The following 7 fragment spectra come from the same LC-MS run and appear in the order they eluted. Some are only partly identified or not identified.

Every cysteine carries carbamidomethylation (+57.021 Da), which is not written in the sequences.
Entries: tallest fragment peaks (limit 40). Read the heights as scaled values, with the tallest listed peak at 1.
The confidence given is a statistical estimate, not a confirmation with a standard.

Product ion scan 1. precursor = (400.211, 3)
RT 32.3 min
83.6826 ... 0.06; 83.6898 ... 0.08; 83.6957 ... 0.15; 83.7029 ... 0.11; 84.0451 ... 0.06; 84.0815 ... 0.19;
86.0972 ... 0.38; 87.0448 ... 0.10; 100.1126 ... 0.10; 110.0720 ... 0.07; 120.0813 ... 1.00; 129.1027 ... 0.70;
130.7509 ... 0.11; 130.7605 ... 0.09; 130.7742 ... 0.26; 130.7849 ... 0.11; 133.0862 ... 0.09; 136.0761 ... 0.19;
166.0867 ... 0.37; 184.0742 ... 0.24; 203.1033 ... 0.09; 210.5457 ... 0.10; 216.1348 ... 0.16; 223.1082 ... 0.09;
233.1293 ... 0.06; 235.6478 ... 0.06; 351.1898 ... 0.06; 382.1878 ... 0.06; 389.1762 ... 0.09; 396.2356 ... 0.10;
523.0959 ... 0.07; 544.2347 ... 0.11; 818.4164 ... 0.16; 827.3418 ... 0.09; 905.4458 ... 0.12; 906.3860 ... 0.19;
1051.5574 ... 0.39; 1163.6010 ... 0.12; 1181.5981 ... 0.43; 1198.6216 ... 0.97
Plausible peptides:
1. RKFQEESKF, 90%
Peak labels: 166.0867 -> y1; 818.4164 -> b6; 905.4458 -> b7; 1198.6216 -> parent; 84.0451 -> imm(E-H2O); 84.0815 -> imm(K-NH3); 120.0813 -> imm(F)

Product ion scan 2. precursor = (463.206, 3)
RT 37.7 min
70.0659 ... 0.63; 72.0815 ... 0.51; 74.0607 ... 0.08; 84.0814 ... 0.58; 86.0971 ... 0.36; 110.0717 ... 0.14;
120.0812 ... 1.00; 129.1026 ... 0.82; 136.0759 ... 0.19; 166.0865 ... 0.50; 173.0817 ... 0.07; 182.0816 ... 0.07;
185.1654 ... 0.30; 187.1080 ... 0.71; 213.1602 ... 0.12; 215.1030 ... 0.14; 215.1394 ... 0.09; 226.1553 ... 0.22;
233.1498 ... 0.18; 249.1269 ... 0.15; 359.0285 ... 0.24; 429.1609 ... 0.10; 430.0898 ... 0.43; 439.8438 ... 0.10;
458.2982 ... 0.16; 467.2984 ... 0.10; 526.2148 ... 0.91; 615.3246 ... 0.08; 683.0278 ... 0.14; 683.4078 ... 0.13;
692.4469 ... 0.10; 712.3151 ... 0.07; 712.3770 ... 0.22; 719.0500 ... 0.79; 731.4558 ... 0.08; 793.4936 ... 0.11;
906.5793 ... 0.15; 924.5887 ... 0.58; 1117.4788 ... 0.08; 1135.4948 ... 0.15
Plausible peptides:
1. KQHSWHESDSF, 60%
2. none of these, 40%
Peak labels: 166.0865 -> y1; 1135.4948 -> b9; 1117.4788 -> b9-H2O; 84.0814 -> imm(K-NH3); 110.0717 -> imm(H); 120.0812 -> imm(F)
Probable co-eluting peptide: KLGPAPKTL (2+, m/z 462.80): 233.1498 -> y2; 458.2982 -> y4; 467.2984 -> b5; 683.4078 -> y7; 692.4469 -> b7; 793.4936 -> b8

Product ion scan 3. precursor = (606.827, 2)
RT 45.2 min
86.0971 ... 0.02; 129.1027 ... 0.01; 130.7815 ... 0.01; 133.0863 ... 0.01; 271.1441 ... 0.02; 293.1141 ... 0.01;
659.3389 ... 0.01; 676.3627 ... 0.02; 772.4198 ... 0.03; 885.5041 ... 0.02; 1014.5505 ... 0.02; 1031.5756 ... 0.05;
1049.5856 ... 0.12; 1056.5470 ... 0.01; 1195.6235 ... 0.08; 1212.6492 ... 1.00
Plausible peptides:
1. RHRPELIEY, 90%
Peak labels: 1056.5470 -> y8; 676.3627 -> b5; 1031.5756 -> b8; 293.1141 -> y2-H2O; 659.3389 -> b5-NH3; 772.4198 -> b6-NH3; 885.5041 -> b7-NH3; 1014.5505 -> b8-NH3; 1212.6492 -> parent; 86.0971 -> imm(L/I)

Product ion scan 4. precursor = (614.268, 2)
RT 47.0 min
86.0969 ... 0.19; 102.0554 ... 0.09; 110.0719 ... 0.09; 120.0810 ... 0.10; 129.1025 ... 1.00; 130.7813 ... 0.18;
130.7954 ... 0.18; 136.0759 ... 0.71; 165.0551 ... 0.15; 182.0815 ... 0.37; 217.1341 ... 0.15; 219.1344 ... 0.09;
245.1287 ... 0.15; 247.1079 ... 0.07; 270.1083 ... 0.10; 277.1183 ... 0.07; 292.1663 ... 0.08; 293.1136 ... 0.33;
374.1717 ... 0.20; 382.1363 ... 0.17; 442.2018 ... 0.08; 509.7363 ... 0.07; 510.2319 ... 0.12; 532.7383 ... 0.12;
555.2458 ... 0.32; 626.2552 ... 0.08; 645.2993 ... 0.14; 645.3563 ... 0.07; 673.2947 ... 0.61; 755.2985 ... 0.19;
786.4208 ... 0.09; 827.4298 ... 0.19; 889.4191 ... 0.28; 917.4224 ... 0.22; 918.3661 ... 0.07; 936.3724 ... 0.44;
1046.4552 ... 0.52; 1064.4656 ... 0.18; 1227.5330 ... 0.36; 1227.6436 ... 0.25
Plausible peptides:
1. YKEDHPFEY, 99%
Peak labels: 182.0815 -> y1; 555.2458 -> y4; 936.3724 -> y7; 1064.4656 -> y8; 532.7383 -> y8++; 292.1663 -> b2; 673.2947 -> b5; 917.4224 -> b7; 1046.4552 -> b8; 293.1136 -> y2-H2O; 918.3661 -> y7-H2O; 645.2993 -> a5; 889.4191 -> a7; 1227.5330 -> parent; 217.1341 -> internal PF-CO; 245.1287 -> internal PF; 277.1183 -> internal FE; 374.1717 -> internal PFE; 382.1363 -> internal EDH; 510.2319 -> internal KEDH; 102.0554 -> imm(E); 110.0719 -> imm(H); 120.0810 -> imm(F); 136.0759 -> imm(Y)

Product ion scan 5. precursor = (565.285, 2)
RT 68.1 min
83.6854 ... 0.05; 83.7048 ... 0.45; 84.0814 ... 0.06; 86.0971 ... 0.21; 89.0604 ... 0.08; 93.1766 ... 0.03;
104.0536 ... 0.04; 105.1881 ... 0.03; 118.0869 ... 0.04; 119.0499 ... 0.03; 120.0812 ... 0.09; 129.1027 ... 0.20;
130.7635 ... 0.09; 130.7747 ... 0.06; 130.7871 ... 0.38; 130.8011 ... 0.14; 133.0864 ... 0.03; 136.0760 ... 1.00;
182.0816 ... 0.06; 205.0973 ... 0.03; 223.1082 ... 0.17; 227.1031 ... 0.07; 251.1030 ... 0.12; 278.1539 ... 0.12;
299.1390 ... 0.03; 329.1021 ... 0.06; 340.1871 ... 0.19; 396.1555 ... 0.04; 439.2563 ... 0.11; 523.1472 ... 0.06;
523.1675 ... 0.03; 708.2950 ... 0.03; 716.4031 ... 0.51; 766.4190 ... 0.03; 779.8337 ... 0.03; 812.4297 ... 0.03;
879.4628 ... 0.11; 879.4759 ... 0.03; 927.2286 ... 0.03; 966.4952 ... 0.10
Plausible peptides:
1. YSYPELVKM, 99%
Peak labels: 278.1539 -> y2; 716.4031 -> y6; 879.4628 -> y7; 966.4952 -> y8; 251.1030 -> b2; 396.1555 -> b3-H2O; 223.1082 -> a2; 227.1031 -> internal PE; 340.1871 -> internal PEL; 439.2563 -> internal PELV; 84.0814 -> imm(K-NH3); 86.0971 -> imm(L/I); 104.0536 -> imm(M); 136.0760 -> imm(Y)

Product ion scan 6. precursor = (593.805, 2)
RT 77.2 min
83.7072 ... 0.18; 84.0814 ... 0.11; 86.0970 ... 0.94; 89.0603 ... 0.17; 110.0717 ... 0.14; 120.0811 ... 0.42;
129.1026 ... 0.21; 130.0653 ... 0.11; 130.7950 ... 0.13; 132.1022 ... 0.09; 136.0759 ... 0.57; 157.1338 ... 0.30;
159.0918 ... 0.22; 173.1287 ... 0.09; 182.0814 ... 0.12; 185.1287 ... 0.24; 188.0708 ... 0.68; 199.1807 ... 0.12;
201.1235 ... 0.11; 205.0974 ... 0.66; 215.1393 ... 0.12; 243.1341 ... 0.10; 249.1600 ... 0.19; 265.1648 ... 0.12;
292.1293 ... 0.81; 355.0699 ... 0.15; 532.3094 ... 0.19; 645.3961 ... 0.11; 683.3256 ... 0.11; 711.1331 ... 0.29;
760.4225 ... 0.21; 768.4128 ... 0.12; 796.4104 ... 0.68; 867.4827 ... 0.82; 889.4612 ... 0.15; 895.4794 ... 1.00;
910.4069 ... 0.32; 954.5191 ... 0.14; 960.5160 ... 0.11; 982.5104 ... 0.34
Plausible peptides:
1. RPWEGGLVSW, 90%
Peak labels: 205.0974 -> y1; 292.1293 -> y2; 683.3256 -> b6; 796.4104 -> b7; 895.4794 -> b8; 982.5104 -> b9; 768.4128 -> a7; 867.4827 -> a8; 954.5191 -> a9; 86.0970 -> imm(L/I); 159.0918 -> imm(W)

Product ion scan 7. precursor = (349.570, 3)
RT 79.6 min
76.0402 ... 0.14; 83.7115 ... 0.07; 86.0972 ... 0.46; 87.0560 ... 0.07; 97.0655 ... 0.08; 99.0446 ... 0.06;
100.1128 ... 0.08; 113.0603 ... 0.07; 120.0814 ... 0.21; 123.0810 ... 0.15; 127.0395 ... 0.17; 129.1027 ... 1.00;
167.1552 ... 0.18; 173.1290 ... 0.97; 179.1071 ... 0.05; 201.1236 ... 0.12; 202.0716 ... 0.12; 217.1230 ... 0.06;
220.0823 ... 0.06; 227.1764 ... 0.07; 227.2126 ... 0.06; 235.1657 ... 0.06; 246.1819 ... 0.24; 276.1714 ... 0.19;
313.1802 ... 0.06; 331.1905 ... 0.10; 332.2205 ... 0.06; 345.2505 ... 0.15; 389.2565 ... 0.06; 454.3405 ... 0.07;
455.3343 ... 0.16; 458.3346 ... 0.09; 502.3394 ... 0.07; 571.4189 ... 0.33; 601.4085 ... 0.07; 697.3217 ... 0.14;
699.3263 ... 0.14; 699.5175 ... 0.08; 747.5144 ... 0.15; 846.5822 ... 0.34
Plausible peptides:
1. SLFKLIVKV, 99%
Peak labels: 246.1819 -> y2; 345.2505 -> y3; 173.1290 -> y3++; 458.3346 -> y4; 571.4189 -> y5; 699.5175 -> y6; 846.5822 -> y7; 201.1236 -> b2; 227.1764 -> internal LI; 276.1714 -> internal FK; 389.2565 -> internal LFK; 454.3405 -> internal KLIV; 502.3394 -> internal LFKL; 86.0972 -> imm(L/I); 120.0814 -> imm(F)

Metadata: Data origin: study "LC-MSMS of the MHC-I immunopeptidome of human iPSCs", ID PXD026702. Sample organism: Homo sapiens. The study profiles MHC class I-presented peptides of human induced pluripotent stem cells to find pluripotency-associated peptides that could serve as shared tumor-specific antigens. Three iPSC lines were analysed either untreated or after interferon gamma treatment to raise MHC-I levels, each in two technical injections. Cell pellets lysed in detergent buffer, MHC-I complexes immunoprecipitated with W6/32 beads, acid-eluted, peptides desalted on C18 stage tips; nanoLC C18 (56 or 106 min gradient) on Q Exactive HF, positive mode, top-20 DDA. Sample conditions: strain: Fibro-iPSC; material: cells; treatment: interferon gamma; dose: 40 ng/mL; time: 72 hours; extract: MHC class I immunoprecipitation (W6/32). Digestion: none; peptides measured without protease treatment. These spectra were measured on Q Exactive HF.